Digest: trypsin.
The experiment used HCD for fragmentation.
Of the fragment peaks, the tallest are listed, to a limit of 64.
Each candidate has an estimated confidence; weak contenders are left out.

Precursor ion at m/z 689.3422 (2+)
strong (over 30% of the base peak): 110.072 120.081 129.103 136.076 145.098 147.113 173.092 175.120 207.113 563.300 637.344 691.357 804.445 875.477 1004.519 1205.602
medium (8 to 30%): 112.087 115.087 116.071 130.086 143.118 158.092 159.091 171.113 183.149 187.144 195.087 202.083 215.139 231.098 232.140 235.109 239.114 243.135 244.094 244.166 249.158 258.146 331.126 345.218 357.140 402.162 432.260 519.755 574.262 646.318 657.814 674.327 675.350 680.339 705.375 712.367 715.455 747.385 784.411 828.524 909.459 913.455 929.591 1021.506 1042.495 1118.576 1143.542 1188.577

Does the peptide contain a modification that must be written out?
The answer is no.

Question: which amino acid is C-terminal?
Residue: arginine (R).

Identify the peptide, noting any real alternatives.
- TASNEAIQMSIGR	0.99

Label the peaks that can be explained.
y1: 175.12
y2: 232.14
y3: 345.22
y4: 432.26
y5: 563.30
y6: 691.36
y7: 804.45
y8: 875.48
y9: 1004.52
y10: 1118.58
y11: 1205.60
b2: 173.09
y1-NH3: 158.09
y6-NH3: 674.33
y11-NH3: 1188.58
b4-NH3: 357.14
a2: 145.10
parent-H2O^2: 680.34
internal IG-CO: 143.12
internal IG: 171.11
internal SN: 202.08
internal NE: 244.09
internal SIG: 258.15
internal SNE: 331.13
internal ASNE: 402.16
R-NH3 immonium: 112.09

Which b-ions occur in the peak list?
b2.

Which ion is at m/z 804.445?
The ion at m/z 804.445 is y7, corresponding to the last 7 residues (IQMSIGR), charge 1+.

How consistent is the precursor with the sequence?
The m/z calculates to 689.3432, so the error is -1.4 ppm.

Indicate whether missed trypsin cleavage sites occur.
No, none.